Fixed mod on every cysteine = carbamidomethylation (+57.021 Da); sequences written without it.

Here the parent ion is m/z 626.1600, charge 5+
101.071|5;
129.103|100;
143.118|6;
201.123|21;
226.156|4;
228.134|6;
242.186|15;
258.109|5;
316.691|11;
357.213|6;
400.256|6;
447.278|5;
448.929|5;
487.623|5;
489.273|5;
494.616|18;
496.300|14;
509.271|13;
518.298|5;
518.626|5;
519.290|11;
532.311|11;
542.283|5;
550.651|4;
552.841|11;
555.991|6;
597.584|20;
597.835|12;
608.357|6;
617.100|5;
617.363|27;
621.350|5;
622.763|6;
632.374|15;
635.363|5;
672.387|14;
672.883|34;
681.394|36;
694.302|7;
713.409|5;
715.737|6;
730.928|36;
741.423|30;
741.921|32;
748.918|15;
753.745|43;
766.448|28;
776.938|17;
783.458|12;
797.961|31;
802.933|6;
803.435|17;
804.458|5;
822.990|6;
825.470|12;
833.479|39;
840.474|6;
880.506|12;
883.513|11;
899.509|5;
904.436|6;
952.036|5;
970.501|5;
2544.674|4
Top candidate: KLKTEKAPKDQVDIAVQELLQLKAQYK picked at isotope +1
How sure: very likely, 90%
Elemental formula: C141H241N37O42 | Cleavages seen: 11 of 26 | From protein: Bifunctional glutamate/proline--tRNA ligase (EPRS1, P07814) | Position in protein: 917-943 | Neutral mass: 3125.764 Da (M+1 peak) | Residues whose order the peaks leave open: K1-L2, K3-A7, P8-V12, L20-K23, A24-K27
Assigned peaks:
ion	m/z
y(4)	509.271
y(8)(2+)	496.300
y(9)(2+)	552.841
y(10)(2+)	617.363
y(11)(2+)	681.394
y(12)(2+)	730.928
y(12)(3+)	487.623
y(13)(2+)	766.448
y(14)(2+)	822.990
y(15)(2+)	880.506
b(2)	242.186
b(7)(2+)	400.256
b(13)(2+)	741.423
b(13)(3+)	494.616
b(14)(2+)	797.961
b(14)(3+)	532.311
b(15)(2+)	833.479
b(15)(3+)	555.991
y(1)-H2O	129.103
y(10)-H2O(2+)	608.357
y(11)-H2O(2+)	672.387
y(11)-NH3(2+)	672.883
int(PK)	226.156
int(QV)	228.134
int(QE)	258.109
Imm-Q	101.071
b(13)(2+) iso1	741.921

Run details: Sample species: Homo sapiens. Sample conditions: strain: K562; material: cytoplasmic fraction; extract: total protein; method: nanoLC-MS/MS Q Exactive Plus, data-dependent; fraction: unfractionated. The peptides result from digestion with trypsin. Fragmentation = HCD.